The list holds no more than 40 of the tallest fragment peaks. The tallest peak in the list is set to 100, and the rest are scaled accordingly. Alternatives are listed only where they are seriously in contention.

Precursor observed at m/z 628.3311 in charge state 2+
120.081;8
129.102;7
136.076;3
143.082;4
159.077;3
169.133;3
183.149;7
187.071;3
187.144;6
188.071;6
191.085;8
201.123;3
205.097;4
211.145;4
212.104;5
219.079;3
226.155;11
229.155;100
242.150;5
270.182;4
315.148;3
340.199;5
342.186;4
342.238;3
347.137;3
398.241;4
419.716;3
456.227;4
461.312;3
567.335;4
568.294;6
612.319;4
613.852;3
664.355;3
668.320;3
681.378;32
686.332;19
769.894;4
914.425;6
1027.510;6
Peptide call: SMQPKNPMLPL
Confidence: 99%
Alternative assignments: none found
Modifications: none
Chemical formula: C55H94N14O15S2
Calculated mass: 1254.6465 Da
Backbone bonds with an ion: 5 of 10
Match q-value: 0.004
Protein match: Hydroxyacid-oxoacid transhydrogenase, mitochondrial (hphd-1, Q9U2M4)
Order not fixed by the main ion series: S1-M2, P4-N6, P7-M8, P10-L11
Identified fragments: 191.09 (a2), 211.15 (y2-18), 212.10 (int. NP), 219.08 (b2), 226.16 (int. PK), 229.16 (y2), 340.20 (int. PKN), 342.19 (int. PML), 342.24 (y3), 347.14 (b3), 456.23 (int. NPML), 568.29 (int. PKNPM), 668.32 (b6-18), 681.38 (int. PKNPML), 686.33 (b6), 914.43 (b8), 1027.51 (b9)

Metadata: Organism of origin: Caenorhabditis elegans. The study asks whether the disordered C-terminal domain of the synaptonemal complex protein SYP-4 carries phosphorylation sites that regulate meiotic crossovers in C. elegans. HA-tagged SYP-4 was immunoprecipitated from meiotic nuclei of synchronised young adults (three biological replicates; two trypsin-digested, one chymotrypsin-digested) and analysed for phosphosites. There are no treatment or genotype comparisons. Experimental condition: strain: syp-4::ha(ie29); gfp::cosa-1(meIs8); genotype: HA-tagged SYP-4, GFP-tagged COSA-1; material: meiotic nuclei from germline; time: young adult (48 hours after L1); medium: peptone-enriched nematode growth medium with E. coli OP50; treatment: bait: anti-HA antibody (SYP-4::HA); extract: anti-HA immunoprecipitation, in-gel digestion. Proteins were cut into peptides with chymotrypsin.